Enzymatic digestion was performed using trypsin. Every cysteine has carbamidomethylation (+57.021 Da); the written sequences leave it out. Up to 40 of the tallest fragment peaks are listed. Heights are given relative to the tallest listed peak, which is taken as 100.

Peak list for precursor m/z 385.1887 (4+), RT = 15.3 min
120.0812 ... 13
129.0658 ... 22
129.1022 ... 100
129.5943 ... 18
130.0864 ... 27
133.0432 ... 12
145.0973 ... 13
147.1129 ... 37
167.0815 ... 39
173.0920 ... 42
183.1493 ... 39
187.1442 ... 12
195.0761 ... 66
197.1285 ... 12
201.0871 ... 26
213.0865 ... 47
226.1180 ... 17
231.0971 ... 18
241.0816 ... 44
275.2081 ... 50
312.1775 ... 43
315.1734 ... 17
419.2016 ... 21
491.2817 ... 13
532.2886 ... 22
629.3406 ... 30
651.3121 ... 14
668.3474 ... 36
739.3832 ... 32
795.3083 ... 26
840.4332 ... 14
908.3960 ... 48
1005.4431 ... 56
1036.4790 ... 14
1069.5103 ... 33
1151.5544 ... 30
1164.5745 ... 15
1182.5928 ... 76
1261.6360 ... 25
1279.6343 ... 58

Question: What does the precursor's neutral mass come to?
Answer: Neutral mass = 4 × (m/z − 1.00728) = 1536.726 Da.

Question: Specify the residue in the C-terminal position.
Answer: Lysine, written K.

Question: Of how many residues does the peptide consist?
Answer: The peptide has 12 residues.

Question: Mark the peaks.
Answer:
147.1129,y1+ +K
275.2081,y2+ +K
491.2817,y4+ +TD
651.3121,y5+ +C
1069.5103,y8+ +RFD
1182.5928,y9+ +I
1279.6343,y10+ +P
129.1022,y1-H2O+
130.0864,y1-NH3+
129.5943,y2-NH3++
1164.5745,y9-H2O+
1261.6360,y10-H2O+
241.0816,b2-H2O+
231.0971,a2+
419.2016,int RFD
532.2886,int IRFD
629.3406,int PIRFD
120.0812,immonium F
133.0432,immonium C(cam)

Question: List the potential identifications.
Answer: EEPIRFDCTDKK (99%)

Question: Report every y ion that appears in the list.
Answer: y1, y2, y4, y5, y8, y9 and y10.

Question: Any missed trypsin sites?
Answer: 2, after R5 and K11.

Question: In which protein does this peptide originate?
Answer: alpha-glucosidase (SMACR_08406, A0A8S8ZKS2), residues 752 to 763.

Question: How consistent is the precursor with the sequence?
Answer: Since the calculated m/z is 385.1883, the error works out to +0.9 ppm.